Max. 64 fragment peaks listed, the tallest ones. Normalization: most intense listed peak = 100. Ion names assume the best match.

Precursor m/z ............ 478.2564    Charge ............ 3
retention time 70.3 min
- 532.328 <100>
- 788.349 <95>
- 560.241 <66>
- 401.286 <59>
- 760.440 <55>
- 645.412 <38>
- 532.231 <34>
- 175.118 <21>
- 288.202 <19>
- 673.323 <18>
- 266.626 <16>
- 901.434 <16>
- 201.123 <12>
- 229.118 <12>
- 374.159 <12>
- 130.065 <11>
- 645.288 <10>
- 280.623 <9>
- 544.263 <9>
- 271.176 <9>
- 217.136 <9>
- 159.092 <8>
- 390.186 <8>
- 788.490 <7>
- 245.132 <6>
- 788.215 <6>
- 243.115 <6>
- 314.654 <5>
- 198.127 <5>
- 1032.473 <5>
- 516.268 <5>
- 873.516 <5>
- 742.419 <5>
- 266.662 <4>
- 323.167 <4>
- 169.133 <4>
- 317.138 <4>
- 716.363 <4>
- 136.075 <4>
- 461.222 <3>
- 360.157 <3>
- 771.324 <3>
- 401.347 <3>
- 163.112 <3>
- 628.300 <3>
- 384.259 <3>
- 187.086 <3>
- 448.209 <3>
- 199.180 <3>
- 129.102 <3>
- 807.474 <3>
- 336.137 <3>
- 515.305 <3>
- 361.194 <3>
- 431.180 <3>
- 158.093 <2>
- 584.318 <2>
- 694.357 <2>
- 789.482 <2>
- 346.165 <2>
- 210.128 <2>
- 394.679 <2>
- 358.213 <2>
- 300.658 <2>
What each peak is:
175.118 → y1+ +R
288.202 → y2+ +L
401.286 → y3+ +I
532.328 → y4+ +M
645.412 → y5+ +L
760.440 → y6+ +D
873.516 → y7+ +L
317.138 → b2+ +RC(+57.02)
374.159 → b3+ +G
560.241 → b4+ +W
280.623 → b4++
673.323 → b5+ +L
788.349 → b6+ +D
394.679 → b6++
901.434 → b7+ +L
1032.473 → b8+ +M
158.093 → y1-NH3+
271.176 → y2-NH3+
384.259 → y3-NH3+
515.305 → y4-NH3+
771.324 → b6-NH3+
346.165 → a3+
201.123 → internal LD-CO
217.136 → internal LM-CO
229.118 → internal LD
245.132 → internal LM
358.213 → internal LMI
360.157 → internal DLM
159.092 → immonium W
Ranking:
#1 RC(+57.02)GWLDLMILR (prob. 0.99)
Monoisotopic mass: 1431.7479 Da; Intensity explained: 76%; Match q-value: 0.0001; Protein match: Adenylosuccinate synthetase isozyme 1 (Adss1, P28650); Species: Mus musculus

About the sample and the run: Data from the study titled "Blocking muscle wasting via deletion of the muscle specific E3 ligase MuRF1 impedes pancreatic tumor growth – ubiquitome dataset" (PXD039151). Sample from Mus musculus. Tibialis anterior muscles pooled per group (3-6 mice), proteins extracted and trypsin digested, diGly (K-ε-GG) peptides enriched with the PTMScan Ubiquitin Remnant Motif kit, LC-MS/MS on Orbitrap Fusion Lumos. Sample conditions: material: tibialis anterior muscle (pooled); extract: diGly (K-ε-GG) ubiquitin remnant peptide enrichment. The peptides result from digestion with trypsin. Instrument: Orbitrap Fusion Lumos (fragmentation by HCD).